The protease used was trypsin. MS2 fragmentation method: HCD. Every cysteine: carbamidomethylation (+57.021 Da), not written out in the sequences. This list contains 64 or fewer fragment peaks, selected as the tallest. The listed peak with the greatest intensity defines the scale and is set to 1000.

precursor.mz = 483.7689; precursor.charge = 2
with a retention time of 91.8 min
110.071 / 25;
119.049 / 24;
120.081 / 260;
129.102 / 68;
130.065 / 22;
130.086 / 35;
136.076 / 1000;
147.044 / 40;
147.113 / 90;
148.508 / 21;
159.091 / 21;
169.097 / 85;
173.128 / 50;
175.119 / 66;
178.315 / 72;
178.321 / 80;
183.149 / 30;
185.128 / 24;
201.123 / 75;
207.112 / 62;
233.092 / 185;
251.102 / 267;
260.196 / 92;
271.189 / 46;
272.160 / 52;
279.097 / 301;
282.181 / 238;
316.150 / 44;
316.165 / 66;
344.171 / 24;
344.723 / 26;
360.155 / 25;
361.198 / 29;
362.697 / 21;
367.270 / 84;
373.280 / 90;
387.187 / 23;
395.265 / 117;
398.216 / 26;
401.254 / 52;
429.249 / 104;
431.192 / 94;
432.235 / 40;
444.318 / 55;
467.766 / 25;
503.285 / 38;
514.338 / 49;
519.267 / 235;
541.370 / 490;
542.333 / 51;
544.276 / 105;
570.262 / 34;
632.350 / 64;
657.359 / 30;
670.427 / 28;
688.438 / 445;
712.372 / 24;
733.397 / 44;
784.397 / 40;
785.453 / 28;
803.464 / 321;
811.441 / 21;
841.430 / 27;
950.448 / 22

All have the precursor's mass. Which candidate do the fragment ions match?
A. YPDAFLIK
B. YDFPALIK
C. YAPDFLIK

Candidate B: YDFPALIK. Matched ions (b and y): 4 for A, 10 for B and 4 for C.

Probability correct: 0.99
Peak annotations:
ion	m/z
F immonium	120.081
y1-H2O	129.102
y1-NH3	130.086
Y immonium	136.076
y1	147.113
int(PA)	169.097
int(AL)	185.128
a2	251.102
y2	260.196
y5++	271.189
b2	279.097
int(PAL)	282.181
int(FPA)	316.165
y6++	344.723
int(DFP)	360.155
y3	373.280
int(PALI)	395.265
int(FPAL)	429.249
int(DFPA)	431.192
y4	444.318
y5	541.370
y6	688.438
y7-H2O	785.453
y7	803.464